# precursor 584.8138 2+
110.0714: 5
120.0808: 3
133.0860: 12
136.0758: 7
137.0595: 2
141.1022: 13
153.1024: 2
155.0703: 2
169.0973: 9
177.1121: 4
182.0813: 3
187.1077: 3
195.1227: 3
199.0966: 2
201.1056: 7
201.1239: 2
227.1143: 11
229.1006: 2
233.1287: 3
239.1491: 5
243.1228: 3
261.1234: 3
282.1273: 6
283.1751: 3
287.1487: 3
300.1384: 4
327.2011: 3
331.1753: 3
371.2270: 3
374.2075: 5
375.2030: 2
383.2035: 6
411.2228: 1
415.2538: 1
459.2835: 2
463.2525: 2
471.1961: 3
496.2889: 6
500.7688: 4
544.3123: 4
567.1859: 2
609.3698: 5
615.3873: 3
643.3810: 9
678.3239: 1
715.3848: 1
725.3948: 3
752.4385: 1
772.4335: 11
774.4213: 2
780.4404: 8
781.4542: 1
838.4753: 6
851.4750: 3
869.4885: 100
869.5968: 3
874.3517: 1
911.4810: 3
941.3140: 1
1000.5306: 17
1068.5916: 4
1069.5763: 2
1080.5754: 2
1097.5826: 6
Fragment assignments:
- 227.11: y2+
- 383.20: y4+
- 496.29: y5+
- 609.37: y6+
- 772.43: y7+
- 869.49: y8+
- 1000.53: y9+
- 500.77: y9++
- 1097.58: y10+
- 169.10: b2+
- 300.14: b3+
- 282.13: b3-H2O+
- 141.10: a2+
- 201.11: internal PM-CO
- 229.10: internal PM
- 233.13: internal PY-CO
- 261.12: internal PY
- 374.21: internal PYL
- 544.31: internal PYLIG
- 643.38: internal PYLIGV
- 715.38: internal PMPYLI
- 110.07: imm(H)
- 136.08: imm(Y)
Leading candidate: APMPYLIGVHA [99%]
Calculated monoisotopic mass: 1167.6111 Da
Error: +1.7 ppm
Bonds covered: 8 of 10
From protein: DENN domain-containing protein 1C (DENND1C, Q8IV53)
Protein's organism: Homo sapiens

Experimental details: Sampled organism(s): Homo sapiens. Frozen tumour tissue was homogenised and lysed in CHAPS. MHC I complexes were immunoprecipitated with W6/32, eluted with acid and peptides desalted on C18 stage tips. Runs used a nanoLC Aurora 25 cm C18 column with a 106 min gradient on an Orbitrap Ascend in DDA mode. Experimental condition: material: primary tumor tissue (large intestine); clinical group: mucinous adenocarcinoma; extract: HLA class I peptides (W6/32 immunoprecipitation). The analysis was done without digesting the sample with a protease. Mass spectrometer used: Orbitrap Ascend.